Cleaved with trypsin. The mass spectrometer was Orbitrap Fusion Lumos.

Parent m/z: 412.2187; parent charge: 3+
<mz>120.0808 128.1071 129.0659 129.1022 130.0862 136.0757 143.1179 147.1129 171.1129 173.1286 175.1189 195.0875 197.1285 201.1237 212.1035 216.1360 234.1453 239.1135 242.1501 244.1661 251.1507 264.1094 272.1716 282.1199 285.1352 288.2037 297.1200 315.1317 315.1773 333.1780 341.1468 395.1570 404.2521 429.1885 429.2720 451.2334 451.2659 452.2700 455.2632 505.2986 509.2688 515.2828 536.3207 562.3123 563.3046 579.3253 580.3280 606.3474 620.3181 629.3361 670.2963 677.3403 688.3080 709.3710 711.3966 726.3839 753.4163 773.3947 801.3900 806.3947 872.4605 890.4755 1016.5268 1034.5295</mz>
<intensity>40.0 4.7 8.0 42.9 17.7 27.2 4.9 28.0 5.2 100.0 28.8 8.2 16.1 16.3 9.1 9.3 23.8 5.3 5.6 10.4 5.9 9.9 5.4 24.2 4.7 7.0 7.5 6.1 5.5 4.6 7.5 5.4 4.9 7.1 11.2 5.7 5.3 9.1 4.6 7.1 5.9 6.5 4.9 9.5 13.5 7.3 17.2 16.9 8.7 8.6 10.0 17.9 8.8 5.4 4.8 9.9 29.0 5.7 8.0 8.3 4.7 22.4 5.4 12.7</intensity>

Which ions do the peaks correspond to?
- immonium F, 120.0808
- y1-H2O, 129.1022
- y1-NH3, 130.0862
- GL-CO internal, 143.1179
- y1, 147.1129
- GL internal, 171.1129
- a2, 173.1286
- GH internal, 195.0875
- b2, 201.1237
- y2-H2O, 216.1360
- y2, 234.1453
- SGH-H2O internal, 264.1094
- SGH internal, 282.1199
- HF internal, 285.1352
- y4, 404.2521
- SGHF internal, 429.1885
- y5, 505.2986
- y6, 606.3474
- y7, 753.4163
- y8-H2O, 872.4605
- y8, 890.4755
- y10-H2O, 1016.5268
- y10, 1034.5295

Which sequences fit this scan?
* SLSGHFTTGLSK, confident, 99%

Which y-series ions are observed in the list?
y1, y2, y4, y5, y6, y7, y8 and y10.

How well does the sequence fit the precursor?
Calculated m/z: 412.2191; error: -0.9 ppm.

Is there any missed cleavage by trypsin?
The peptide contains none.